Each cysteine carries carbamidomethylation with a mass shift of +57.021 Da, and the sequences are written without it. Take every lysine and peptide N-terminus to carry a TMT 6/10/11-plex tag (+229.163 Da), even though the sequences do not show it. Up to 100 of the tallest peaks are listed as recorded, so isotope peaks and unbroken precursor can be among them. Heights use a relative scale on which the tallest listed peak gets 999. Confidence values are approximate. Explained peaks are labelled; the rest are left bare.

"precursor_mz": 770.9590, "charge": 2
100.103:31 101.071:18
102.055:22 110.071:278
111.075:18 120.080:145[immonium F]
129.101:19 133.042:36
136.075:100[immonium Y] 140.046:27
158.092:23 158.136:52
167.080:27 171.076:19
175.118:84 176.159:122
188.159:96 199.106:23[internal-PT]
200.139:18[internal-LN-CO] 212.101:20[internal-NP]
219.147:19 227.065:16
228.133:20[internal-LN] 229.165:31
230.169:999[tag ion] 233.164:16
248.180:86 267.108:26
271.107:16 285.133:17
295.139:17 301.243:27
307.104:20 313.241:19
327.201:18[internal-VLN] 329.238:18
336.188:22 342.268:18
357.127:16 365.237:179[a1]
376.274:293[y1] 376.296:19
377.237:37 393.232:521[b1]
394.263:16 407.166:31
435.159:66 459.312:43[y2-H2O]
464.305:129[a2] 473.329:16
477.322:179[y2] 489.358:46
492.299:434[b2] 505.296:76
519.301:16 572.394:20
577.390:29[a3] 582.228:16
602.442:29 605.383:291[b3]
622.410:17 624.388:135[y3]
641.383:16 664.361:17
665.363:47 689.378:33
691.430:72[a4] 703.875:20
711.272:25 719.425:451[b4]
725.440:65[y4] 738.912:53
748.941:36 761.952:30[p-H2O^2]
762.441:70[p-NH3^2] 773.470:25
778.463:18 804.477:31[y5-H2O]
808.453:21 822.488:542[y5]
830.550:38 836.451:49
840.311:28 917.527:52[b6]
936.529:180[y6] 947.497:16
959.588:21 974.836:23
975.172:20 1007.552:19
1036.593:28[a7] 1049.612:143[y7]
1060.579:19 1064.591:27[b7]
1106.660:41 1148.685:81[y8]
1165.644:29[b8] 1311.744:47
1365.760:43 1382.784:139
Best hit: YVLNPTFTK
Confidence: 99%
Modified residues: only the fixed ones
Calculated mass: 1539.9067 Da
Mass error: -2.1 ppm
Share of listed intensity explained: 68%
Cleavages seen: 8 of 8
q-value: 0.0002
Taxon: Nematostella vectensis
Observed mass: 1539.903 Da

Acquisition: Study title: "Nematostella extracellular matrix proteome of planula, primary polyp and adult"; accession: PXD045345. Source organism: Nematostella vectensis. Conditions of this sample: material: decellularized mesoglea (extracellular matrix). Proteins were proteolysed with trypsin. Acquisition instrument: Q Exactive.